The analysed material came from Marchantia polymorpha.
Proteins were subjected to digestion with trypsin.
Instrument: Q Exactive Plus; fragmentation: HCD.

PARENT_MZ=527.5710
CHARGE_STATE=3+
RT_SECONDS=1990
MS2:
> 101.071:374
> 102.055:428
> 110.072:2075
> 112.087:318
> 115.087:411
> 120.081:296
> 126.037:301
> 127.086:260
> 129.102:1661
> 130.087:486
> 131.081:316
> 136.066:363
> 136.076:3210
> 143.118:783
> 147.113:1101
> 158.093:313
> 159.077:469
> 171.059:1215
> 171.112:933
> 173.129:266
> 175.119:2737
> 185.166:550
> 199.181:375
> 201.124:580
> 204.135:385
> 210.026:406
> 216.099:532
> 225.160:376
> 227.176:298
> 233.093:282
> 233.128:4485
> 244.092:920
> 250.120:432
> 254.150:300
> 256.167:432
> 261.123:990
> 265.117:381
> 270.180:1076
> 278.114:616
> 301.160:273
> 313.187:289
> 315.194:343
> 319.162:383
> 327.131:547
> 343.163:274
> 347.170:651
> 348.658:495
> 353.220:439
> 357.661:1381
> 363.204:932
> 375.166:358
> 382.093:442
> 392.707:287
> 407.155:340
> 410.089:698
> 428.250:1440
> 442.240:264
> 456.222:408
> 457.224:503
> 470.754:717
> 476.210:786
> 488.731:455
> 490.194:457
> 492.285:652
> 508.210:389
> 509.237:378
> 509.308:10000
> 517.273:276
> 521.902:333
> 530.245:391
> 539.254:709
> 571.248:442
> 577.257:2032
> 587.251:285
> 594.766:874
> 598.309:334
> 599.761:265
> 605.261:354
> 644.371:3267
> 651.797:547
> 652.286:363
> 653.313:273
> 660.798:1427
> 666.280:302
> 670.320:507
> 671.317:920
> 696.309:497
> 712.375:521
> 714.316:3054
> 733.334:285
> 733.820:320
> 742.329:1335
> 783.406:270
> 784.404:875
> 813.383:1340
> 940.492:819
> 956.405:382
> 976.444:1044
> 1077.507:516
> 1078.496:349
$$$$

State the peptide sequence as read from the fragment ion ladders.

The precursor at m/z 527.5710 with charge 3+ has a neutral mass of 1579.691 Da.

y ladder from the C-terminus, baseline water + proton = 19.018:
y1 175.119: +156.101 = R
y3 347.170: +172.051 = tentatively D + G, order unknown
y4 476.210: +129.040 = E
y5 577.257: +101.047 = T
y6 714.316: +137.059 = H
y7 813.383: +99.067 = V
y8 976.444: +163.061 = Y
y9 1077.507: +101.063 = T
Remaining mass between the last y ion and MH+: 503.19 = an unassigned stretch

From a start of one proton (1.007), the b ions read from the N-terminal end:
b2 261.123: +260.116 = tentatively L/I + M(+15.99), or P + Y, order unknown
b3 375.166: +114.043 = N
b5 605.261: +230.095 = tentatively E + T, or M + V, order unknown

Across the two ladders, b 375.166 to the complement of y 1077.507: 129.03 = E

Reading, N- to C-terminus: [gap 260.116]NETYVHTE[gap 172.051]R (unresolved stretches are given as masses).

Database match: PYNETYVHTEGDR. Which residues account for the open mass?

Gap 260.116 -> PY (260.116)
Gap 172.051 -> GD (172.048)
Total: 1579.690 Da calculated, 1579.691 Da from the precursor.

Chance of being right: 99%
Fragment ions:
175.12: y1
347.17: y3
476.21: y4
577.26: y5
714.32: y6
357.66: y6++
813.38: y7
976.44: y8
488.73: y8++
1077.51: y9
539.25: y9++
660.80: y11++
742.33: y12++
261.12: b2
375.17: b3
605.26: b5
158.09: y1-NH3
696.31: y6-H2O
348.66: y6-H2O++
530.25: y9-H2O++
594.77: y10-H2O++
651.80: y11-H2O++
652.29: y11-NH3++
733.33: y12-H2O++
733.82: y12-NH3++
587.25: b5-H2O
233.13: a2
521.90: precursor-NH3+++
216.10: internal NE-CO
244.09: internal NE
250.12: internal YN-CO
265.12: internal TY
278.11: internal YN
407.16: internal YNE
102.06: imm E
110.07: imm H
112.09: imm R-NH3
136.08: imm Y